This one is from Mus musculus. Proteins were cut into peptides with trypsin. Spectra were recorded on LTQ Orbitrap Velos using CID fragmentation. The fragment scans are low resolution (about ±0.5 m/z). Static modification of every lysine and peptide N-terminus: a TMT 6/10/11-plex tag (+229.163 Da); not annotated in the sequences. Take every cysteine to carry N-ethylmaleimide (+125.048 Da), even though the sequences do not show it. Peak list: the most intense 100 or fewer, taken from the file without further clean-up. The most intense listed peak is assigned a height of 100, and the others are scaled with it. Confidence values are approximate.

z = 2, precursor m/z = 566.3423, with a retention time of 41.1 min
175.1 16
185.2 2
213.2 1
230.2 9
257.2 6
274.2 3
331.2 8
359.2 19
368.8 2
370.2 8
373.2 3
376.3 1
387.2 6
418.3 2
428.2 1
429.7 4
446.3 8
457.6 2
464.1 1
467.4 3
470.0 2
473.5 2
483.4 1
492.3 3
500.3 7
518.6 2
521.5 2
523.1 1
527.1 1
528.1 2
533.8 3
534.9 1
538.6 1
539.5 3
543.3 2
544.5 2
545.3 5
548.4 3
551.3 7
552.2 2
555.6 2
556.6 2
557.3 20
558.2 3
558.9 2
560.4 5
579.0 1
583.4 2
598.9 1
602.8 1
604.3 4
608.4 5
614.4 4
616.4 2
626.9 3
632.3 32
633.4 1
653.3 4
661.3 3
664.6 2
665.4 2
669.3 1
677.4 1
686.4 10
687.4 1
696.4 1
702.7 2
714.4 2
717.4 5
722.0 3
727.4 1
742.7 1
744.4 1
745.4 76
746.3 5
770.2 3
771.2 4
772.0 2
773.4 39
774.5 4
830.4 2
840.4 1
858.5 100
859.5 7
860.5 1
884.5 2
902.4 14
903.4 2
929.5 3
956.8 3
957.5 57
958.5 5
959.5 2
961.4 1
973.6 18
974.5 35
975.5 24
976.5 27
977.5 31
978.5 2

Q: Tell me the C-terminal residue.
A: Arginine, written R.

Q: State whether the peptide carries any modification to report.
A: No reportable modification.

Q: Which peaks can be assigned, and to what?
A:
175.1,y_1
257.2,y_2-NH3
274.2,y_2
331.2,a_1
359.2,b_1
370.2,y_3-NH3
387.2,y_3
446.3,b_2
500.3,y_4
557.3,parent-H2O++
604.3,a_3
632.3,b_3
633.4,b_3 isotope
686.4,y_5
687.4,y_5 isotope
717.4,a_4
745.4,b_4
746.3,b_4 isotope
773.4,y_6
774.5,y_6 isotope
830.4,a_5
858.5,b_5
859.5,b_5 isotope
957.5,b_6
958.5,b_6 isotope

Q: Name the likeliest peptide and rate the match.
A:
1) ESWILVR	almost certain

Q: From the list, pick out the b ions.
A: b1, b2, b3, b4, b5 and b6.